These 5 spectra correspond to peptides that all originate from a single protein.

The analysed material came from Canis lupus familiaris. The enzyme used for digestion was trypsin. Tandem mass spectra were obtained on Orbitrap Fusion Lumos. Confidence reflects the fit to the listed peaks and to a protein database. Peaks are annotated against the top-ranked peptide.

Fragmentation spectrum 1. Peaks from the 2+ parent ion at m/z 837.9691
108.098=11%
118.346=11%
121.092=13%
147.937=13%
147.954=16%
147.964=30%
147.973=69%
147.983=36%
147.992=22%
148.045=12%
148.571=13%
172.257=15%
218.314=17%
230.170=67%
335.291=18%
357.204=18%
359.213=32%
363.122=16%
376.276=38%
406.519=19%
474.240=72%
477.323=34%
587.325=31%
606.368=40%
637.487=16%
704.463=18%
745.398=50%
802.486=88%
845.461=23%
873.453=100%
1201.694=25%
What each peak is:
376.28 → y1
477.32 → y2
606.37 → y3
802.49 → y5
1201.69 → y9
359.21 → b1
474.24 → b2
587.33 → b3
745.40 → b5
873.45 → b6
845.46 → a6
230.17 → intact tag
Best candidate: (tmt)-EDLSAQPVQ(deam)TK(tmt) - firm

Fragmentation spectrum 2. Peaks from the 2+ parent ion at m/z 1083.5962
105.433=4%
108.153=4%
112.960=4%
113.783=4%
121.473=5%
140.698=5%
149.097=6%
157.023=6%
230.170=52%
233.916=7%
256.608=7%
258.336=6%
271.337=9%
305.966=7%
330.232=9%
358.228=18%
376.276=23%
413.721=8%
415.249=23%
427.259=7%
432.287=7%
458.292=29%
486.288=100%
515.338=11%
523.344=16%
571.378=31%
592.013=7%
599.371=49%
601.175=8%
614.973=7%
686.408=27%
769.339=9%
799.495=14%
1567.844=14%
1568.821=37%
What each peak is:
376.28 → y1
523.34 → y2
686.41 → y3
799.50 → y4
358.23 → b1
415.25 → b2
486.29 → b3
599.37 → b4
330.23 → a1
458.29 → a3
571.38 → a4
230.17 → intact tag
Best candidate: (tmt)-QGAIPEGVEQEIYFK(tmt) - firm

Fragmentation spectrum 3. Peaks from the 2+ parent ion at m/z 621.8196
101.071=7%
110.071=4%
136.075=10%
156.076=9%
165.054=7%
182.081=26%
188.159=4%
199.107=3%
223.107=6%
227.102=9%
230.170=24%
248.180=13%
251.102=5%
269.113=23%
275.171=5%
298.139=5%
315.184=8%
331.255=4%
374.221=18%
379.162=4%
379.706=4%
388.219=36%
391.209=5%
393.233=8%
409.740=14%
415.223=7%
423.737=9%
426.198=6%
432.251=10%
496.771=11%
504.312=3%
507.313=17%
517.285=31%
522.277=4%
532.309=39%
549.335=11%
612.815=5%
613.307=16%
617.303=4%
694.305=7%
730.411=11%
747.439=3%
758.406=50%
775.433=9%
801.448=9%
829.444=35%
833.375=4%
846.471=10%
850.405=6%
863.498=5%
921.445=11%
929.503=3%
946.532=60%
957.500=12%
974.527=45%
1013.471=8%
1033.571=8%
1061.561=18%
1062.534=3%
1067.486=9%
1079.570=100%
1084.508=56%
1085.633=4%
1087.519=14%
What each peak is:
182.08 → y1
269.11 → y2
694.31 → y6
850.41 → y7
393.23 → b1
549.34 → b2
775.43 → b4
388.22 → b4++
846.47 → b5
423.74 → b5++
974.53 → b6
1061.56 → b7
251.10 → y2-H2O
379.16 → y3-H2O
833.38 → y7-NH3
532.31 → b2-NH3
758.41 → b4-NH3
379.71 → b4-NH3++
829.44 → b5-NH3
415.22 → b5-NH3++
957.50 → b6-NH3
522.28 → b7-H2O++
747.44 → a4
946.53 → a6
612.82 → precursor-H2O++
613.31 → precursor-NH3++
199.11 → int(PE-CO)
227.10 → int(PE)
298.14 → int(PEA)
426.20 → int(PEAQ)
101.07 → imm. Q
136.08 → imm. Y
230.17 → intact tag
Best candidate: (tmt)-YRPEAQSY - firm

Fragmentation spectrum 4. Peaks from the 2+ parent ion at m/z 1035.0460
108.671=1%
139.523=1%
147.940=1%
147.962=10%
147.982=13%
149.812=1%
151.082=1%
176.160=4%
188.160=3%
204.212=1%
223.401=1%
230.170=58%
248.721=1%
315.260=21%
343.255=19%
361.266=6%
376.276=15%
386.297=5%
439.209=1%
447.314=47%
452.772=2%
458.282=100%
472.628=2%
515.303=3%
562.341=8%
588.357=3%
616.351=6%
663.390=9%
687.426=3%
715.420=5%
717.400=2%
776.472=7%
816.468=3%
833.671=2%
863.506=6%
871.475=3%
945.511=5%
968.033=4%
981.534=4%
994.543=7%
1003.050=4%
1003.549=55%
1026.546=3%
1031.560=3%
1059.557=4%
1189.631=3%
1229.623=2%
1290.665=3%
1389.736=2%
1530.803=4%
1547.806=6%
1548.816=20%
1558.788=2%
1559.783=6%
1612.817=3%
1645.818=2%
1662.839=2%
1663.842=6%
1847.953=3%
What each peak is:
376.28 → y1
447.31 → y2
562.34 → y3
663.39 → y4
776.47 → y5
863.51 → y6
343.26 → b1
458.28 → b2
515.30 → b3
616.35 → b4
715.42 → b5
816.47 → b6
945.51 → b7
1059.56 → b8
1189.63 → y9-CH4SO
1389.74 → y11-CH4SO
1547.81 → y13-CH4SO
1662.84 → y14-CH4SO
1229.62 → b10-CH4SO
1558.79 → b13-CH4SO
315.26 → a1
588.36 → a4
687.43 → a5
1031.56 → a8
1003.05 → precursor-CH4SO++
230.17 → intact tag
Best candidate: (tmt)-IN(deam)GTVTENM(ox)SLTDAK(tmt) - firm

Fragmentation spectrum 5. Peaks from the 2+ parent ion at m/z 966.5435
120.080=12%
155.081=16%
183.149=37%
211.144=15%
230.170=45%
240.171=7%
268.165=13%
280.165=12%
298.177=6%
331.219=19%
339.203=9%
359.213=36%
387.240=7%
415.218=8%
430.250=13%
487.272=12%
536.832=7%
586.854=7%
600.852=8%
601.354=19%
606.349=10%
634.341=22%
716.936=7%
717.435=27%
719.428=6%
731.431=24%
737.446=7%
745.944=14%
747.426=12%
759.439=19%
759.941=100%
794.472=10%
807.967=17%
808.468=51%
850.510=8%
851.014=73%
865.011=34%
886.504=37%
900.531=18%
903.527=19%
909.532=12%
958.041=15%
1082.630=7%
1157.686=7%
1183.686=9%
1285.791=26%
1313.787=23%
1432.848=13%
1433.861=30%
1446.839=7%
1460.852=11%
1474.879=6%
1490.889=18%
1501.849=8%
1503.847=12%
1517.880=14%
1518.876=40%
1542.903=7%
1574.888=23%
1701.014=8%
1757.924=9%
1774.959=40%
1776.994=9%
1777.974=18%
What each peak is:
415.22 → y4
359.21 → b1
430.25 → b2
487.27 → b3
634.34 → b4
747.43 → b5
903.53 → b6
600.85 → b9++
1313.79 → b10
1460.85 → b11
1517.88 → b12
759.44 → b12++
807.97 → b13++
886.50 → b6-NH3
1082.63 → b8-NH3
331.22 → a1
606.35 → a4
719.43 → a5
1285.79 → a10
1432.85 → a11
268.17 → int(GPI)
280.17 → int(PVT-H2O)
298.18 → int(PVT)
339.20 → int(GPIA)
120.08 → imm. F
230.17 → intact tag
Best candidate: (tmt)-EAGFLRPVTIFGPIAD - firm

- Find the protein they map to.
  Tight junction protein 1 (TJP1, O97758).